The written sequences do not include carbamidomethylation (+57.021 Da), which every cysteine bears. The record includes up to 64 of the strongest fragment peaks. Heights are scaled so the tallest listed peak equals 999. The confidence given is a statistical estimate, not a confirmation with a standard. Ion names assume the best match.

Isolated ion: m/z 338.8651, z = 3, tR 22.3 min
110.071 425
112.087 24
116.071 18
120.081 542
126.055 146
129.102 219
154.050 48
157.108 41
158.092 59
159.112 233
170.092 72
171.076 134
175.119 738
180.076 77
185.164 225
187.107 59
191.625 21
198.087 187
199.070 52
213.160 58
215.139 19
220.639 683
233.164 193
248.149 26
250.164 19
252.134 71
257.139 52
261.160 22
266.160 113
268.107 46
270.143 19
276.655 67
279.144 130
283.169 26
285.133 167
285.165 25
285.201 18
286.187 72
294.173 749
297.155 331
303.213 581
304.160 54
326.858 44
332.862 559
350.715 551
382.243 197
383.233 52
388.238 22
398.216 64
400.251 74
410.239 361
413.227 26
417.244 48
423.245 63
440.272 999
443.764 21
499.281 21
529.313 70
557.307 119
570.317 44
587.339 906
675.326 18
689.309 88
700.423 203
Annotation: 175.119 [y1+] | 303.213 [y2+] | 440.272 [y3+] | 220.639 [y3++] | 587.339 [y4+] | 294.173 [y4++] | 700.423 [y5+] | 350.715 [y5++] | 400.251 [y6++] | 443.764 [y7++] | 157.108 [y1-H2O+] | 158.092 [y1-NH3+] | 285.201 [y2-H2O+] | 286.187 [y2-NH3+] | 423.245 [y3-NH3+] | 570.317 [y4-NH3+] | 198.087 [b2-H2O+] | 199.070 [b2-NH3+] | 297.155 [b3-H2O+] | 410.239 [b4-H2O+] | 557.307 [b5-H2O+] | 332.862 [precursor-H2O+++] | 159.112 [internal SV-CO] | 185.164 [internal VI-CO] | 187.107 [internal SV] | 213.160 [internal VI] | 233.164 [internal IF-CO] | 257.139 [internal FH-CO] | 261.160 [internal IF] | 266.160 [internal HK] | 285.133 [internal FH] | 398.216 [internal IFH] | 413.227 [internal FHK] | 110.071 [immonium H] | 112.087 [immonium R-NH3] | 120.081 [immonium F]
Candidate sequences:
1. QSVIFHKR (very strong)
Mods: none | Theoretical neutral mass: 1013.5770 Da | Bonds covered: 7 of 7 | Protein match: Muscarinic acetylcholine receptor M3 (CHRM3, P20309) | Position in protein: 577-584

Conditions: Origin (species): Homo sapiens. The digest was prepared with trypsin. Fragmented by HCD.